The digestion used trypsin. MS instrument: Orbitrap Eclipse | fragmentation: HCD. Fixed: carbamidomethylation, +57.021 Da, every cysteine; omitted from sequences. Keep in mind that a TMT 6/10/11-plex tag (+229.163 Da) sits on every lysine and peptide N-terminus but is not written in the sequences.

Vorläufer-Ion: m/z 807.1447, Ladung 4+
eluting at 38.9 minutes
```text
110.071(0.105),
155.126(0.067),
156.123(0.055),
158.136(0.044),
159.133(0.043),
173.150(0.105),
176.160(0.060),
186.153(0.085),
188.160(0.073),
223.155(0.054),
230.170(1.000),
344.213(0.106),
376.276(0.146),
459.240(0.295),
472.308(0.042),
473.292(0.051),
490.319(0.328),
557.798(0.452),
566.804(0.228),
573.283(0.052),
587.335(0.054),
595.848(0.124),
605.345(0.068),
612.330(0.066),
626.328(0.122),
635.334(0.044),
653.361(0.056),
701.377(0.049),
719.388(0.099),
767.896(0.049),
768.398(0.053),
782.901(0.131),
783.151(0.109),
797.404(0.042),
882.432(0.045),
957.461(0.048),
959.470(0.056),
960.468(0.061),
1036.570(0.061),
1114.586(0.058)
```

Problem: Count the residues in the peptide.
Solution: It has 19 residues.

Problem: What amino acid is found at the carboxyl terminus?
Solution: It is lysine (K).

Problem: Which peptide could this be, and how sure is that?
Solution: {"NDNKS[Phospho]DHINDNDDNKNDNK": "99%"}

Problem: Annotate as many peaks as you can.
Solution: y1 (376.276) | y2 (490.319) | y3 (605.345) | y4 (719.388) | y6(2+) (595.848) | y7(2+) (653.361) | y9(2+) (767.896) | y11(2+) (882.432) | b1 (344.213) | b2 (459.240) | b3 (573.283) | y2-H2O (472.308) | y2-NH3 (473.292) | y3-H2O (587.335) | y4-H2O (701.377) | b6-H3PO4 (1114.586) | b6-H3PO4(2+) (557.798) | b10-H3PO4(2+) (797.404) | H immonium (110.071) | whole tag (230.170) | y9(2+) iso1 (768.398)

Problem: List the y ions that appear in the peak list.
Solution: y1, y2, y3, y4, y6, y7, y9 and y11.

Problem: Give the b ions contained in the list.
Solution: b1, b2 and b3.

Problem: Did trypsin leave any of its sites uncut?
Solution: No cut occurred after K4 and K15, so the count is 2.